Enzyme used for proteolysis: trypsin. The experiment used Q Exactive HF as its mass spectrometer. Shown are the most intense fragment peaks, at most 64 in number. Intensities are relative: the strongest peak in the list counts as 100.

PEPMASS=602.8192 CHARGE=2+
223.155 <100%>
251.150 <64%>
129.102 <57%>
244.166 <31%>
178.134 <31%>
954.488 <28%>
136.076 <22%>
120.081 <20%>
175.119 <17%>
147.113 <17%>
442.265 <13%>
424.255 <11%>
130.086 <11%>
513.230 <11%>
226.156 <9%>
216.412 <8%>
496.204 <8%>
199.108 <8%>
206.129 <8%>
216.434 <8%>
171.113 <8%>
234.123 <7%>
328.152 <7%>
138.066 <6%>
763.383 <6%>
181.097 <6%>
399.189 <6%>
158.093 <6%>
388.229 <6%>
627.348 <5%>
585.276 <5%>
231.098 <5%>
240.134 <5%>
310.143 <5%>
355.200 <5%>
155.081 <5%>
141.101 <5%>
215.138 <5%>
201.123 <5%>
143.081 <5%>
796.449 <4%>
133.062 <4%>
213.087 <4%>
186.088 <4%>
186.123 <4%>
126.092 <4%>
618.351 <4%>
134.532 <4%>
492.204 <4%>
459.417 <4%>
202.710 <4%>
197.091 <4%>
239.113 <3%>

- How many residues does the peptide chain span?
  Its length is 11 residues.

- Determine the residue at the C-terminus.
  Lysine, symbol K.

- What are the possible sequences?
  HLPTEANPTPK [0.99]

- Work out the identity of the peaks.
  y1-H2O 129.102; y1-NH3 130.086; y1 147.113; internal AN-CO 158.093; internal PT-CO 171.113; internal PT-H2O 181.097; internal AN 186.088; internal PT 199.108; internal TE-H2O 213.087; a2 223.155; y2-H2O 226.156; internal TE 231.098; y2 244.166; b2 251.150; internal PTE 328.152; internal PTEA 399.189; y4-H2O 424.255; y4 442.265; internal PTEAN 513.230; y6 627.348; b7 763.383; y9 954.488